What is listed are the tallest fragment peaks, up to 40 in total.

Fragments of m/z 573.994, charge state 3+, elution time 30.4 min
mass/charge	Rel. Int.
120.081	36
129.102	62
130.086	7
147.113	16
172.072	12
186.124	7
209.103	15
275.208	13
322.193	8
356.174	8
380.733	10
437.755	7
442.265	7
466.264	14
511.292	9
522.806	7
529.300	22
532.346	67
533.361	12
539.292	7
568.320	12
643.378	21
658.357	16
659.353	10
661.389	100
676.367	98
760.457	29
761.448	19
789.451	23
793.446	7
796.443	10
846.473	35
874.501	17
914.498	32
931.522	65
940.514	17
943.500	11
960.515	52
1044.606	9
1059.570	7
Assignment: KALESFLGNVEGSLKK
Est. probability: 99%
Modified residues: none | Backbone bonds with an ion: 11 of 15 | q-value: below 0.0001 | Protein: Histone family protein DNA-binding protein (Celly_3180, F0REI2) | Position in protein: 23-38 | Precursor neutral mass: 1718.960 Da | Residues whose order the peaks leave open: A2-E4, G12-L14
Identified fragments:
120.081,F immonium
129.102,y1-H2O
130.086,y1-NH3
147.113,y1
172.072,int. GN
275.208,y2
322.193,y6-H2O(2+)
380.733,y7(2+)
437.755,y8(2+)
442.265,b4
466.264,y9(2+)
511.292,b5-H2O
522.806,y10(2+)
529.300,b5
532.346,y5
568.320,precursor-NH3(3+)
643.378,y6-H2O
658.357,b6-H2O
661.389,y6
676.367,b6
760.457,y7
789.451,b7
796.443,y15(2+)
846.473,b8
874.501,y8
914.498,y9-NH3
931.522,y9
960.515,b9
1044.606,y10

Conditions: Organisms in this study: Cellulophaga lytica and Pseudosulfitobacter pseudonitzschiae. Recorded for this sample: material: cells from agar colonies; medium: RMAR agar (1.2% agar). Enzymatic digestion was performed using trypsin. Data were collected with HCD fragmentation on Orbitrap Exploris 480.